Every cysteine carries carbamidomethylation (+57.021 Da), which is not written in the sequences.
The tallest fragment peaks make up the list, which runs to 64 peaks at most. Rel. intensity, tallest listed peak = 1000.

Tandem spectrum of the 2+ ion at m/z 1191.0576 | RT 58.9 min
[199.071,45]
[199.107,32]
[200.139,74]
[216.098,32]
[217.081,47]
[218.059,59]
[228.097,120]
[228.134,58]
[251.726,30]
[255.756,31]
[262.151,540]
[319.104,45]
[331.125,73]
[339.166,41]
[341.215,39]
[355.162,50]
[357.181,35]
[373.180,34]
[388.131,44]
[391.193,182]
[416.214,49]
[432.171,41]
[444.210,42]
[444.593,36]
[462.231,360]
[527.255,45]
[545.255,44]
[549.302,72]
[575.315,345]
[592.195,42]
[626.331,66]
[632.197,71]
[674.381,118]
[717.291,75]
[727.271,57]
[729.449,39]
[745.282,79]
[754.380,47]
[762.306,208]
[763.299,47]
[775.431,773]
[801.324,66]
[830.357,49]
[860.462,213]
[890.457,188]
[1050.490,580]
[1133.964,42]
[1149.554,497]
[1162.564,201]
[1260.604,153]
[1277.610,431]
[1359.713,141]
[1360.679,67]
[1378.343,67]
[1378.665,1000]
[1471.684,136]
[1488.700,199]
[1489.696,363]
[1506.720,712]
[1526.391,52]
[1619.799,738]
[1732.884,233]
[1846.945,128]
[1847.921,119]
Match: GCTSENLLQTQVCDTVLAESR
Confidence: 99%
Chemical formula: C95H161N29O38S2 | Theoretical neutral mass: 2380.0999 Da | Mass error: +0.3 ppm | Explained intensity: 80% | Protein match: CCDC81 HU domain-containing protein (LMXM_36_5110, E9ATU5) | Residues: 224-244 | Taxon: Leishmania mexicana | Measured neutral mass: 2380.101 Da
Matched peaks: 262.151: y2; 391.193: y3; 462.231: y4; 575.315: y5; 674.381: y6; 775.431: y7; 890.457: y8; 1050.490: y9; 1149.554: y10; 1277.610: y11; 1378.665: y12; 1506.720: y13; 1619.799: y14; 1732.884: y15; 1846.945: y16; 218.059: b2; 319.104: b3; 762.306: b7; 373.180: y3-18; 1260.604: y11-17; 1488.700: y13-18; 1489.696: y13-17; 388.131: b4-18; 632.197: b6-17; 745.282: b7-17; 199.071: SE-18 internal; 200.139: NL-28 internal; 217.081: SE internal; 228.134: NL internal; 331.125: SEN internal; 341.215: NLL internal; 432.171: TSEN internal; 444.210: SENL internal

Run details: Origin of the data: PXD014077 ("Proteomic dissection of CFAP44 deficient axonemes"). organism=Leishmania mexicana MHOM/GT/2001/U1103. Sample details: strain: MHOM/GT/2001/U1103 Cas9 T7; material: flagellar skeletons (axonemes) of promastigotes; genotype: parental (Cas9 T7); extract: detergent- and salt-insoluble flagellar skeleton fraction. Protease used: trypsin. Fragment spectra were generated by HCD and measured on Q Exactive.